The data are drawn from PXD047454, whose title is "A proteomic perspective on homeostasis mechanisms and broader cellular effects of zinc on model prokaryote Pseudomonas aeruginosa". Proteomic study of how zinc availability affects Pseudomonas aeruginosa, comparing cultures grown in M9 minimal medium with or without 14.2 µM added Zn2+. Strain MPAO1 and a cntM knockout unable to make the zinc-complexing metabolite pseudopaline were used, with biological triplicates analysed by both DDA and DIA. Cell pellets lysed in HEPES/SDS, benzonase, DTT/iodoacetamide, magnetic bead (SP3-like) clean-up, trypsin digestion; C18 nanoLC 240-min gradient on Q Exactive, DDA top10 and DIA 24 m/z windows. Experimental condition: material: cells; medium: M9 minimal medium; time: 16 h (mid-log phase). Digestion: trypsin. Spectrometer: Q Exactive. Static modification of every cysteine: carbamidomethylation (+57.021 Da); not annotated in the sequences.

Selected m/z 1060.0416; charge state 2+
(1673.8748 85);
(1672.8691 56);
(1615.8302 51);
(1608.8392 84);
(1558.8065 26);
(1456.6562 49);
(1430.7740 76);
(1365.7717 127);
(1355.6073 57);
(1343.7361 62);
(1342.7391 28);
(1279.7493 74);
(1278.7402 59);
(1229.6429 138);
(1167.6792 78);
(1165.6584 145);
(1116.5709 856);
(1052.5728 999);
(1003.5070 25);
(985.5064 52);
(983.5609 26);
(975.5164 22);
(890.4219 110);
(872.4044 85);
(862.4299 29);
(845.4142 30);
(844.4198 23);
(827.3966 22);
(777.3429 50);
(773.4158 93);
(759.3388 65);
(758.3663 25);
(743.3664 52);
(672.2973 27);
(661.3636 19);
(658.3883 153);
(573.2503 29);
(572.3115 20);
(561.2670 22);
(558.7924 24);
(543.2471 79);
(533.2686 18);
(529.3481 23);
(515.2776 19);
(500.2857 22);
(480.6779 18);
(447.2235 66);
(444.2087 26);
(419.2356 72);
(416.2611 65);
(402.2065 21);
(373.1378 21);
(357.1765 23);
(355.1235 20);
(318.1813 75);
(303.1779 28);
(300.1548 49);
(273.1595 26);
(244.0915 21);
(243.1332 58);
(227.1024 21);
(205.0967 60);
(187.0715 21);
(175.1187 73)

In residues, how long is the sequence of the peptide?
The peptide is 19 residues long.

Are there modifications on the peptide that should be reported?
Yes, modified as follows: oxidation on M12.

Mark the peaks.
175.1187  y1 +R
303.1779  y2 +Q
416.2611  y3 +I
529.3481  y4 +I
658.3883  y5 +E
773.4158  y6 +D
1116.5709  y9 +PM(ox)V
558.7924  y9^2+
1229.6429  y10 +I
1342.7391  y11 +L
1558.8065  y13 +ES
1615.8302  y14 +G
1672.8691  y15 +G
205.0967  b2 +FG
318.1813  b3 +L
447.2235  b4 +E
561.2670  b6 +GG
777.3429  b8 +ES
890.4219  b9 +L
1003.5070  b10 +I
1052.5728  y9-CH4SO
1165.6584  y10-CH4SO
1278.7402  y11-CH4SO
1365.7717  y12-CH4SO
672.2973  b7-H2O
759.3388  b8-H2O
985.5064  b10-H2O
533.2686  a6
862.4299  a9
975.5164  a10
187.0715  internal EG
243.1332  internal LE
244.0915  internal EGG
300.1548  internal GLE
357.1765  internal GLEG
373.1378  internal EGGE
1279.7493  y11-CH4SO 13C
1673.8748  y15 13C

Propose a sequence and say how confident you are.
1. FGLEGGESLIPM(ox)VDEIIQR | high